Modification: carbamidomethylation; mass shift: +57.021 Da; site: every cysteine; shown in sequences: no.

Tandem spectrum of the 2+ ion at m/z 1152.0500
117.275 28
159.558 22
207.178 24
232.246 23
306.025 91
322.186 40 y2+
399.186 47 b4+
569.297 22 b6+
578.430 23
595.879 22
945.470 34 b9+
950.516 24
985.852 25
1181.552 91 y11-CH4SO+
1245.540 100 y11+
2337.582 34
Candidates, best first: {"(+42.01)-LEGGVAYNVIPATM(+15.99)SASFDFR": "40%"}

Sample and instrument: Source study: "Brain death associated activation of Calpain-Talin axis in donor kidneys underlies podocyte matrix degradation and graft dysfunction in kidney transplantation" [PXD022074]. Species: Homo sapiens. Recorded for this sample: run type: fraction series; material: kidney cortex biopsy, pooled; fraction: gel slice 14. Digestion enzyme: trypsin. Run on Q Exactive HF.